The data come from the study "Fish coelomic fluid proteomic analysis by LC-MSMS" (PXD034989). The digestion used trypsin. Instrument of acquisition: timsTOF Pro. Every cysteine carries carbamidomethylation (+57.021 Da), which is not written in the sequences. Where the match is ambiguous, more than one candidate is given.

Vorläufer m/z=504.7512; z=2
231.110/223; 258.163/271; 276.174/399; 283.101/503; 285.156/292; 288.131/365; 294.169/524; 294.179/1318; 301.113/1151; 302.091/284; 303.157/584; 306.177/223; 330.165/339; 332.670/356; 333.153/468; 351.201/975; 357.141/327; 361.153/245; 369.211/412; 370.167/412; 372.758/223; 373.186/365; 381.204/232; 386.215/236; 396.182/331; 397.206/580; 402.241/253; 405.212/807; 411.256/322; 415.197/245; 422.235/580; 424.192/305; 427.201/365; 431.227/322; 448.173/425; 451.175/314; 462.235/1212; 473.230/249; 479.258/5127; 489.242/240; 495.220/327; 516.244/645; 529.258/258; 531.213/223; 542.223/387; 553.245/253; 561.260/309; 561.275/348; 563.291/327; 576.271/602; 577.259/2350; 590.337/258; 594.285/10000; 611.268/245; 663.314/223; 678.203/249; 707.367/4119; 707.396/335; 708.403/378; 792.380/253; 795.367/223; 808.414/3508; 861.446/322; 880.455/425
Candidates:
* EATIDGQFK (prob. 0.99)
PTMs: none
Elemental formula: C44H69N11O16
Precursor mass error: -4.5 ppm
Matched intensity: 67%
Backbone bonds with an ion: 6 of 8
Peak labels:
| m/z | ion |
|---|---|
| 294.18 | y(2) |
| 301.11 | int. DGQ |
| 330.17 | int. TID |
| 333.15 | int. GQF |
| 397.21 | b(4)-H2O |
| 405.21 | y(3)-NH3 |
| 422.24 | y(3) |
| 431.23 | y(8)-H2O++ |
| 462.24 | y(4)-NH3 |
| 479.26 | y(4) |
| 576.27 | y(5)-H2O |
| 577.26 | y(5)-NH3 |
| 594.29 | y(5) |
| 707.37 | y(6) |
| 808.41 | y(7) |
| 861.45 | y(8)-H2O |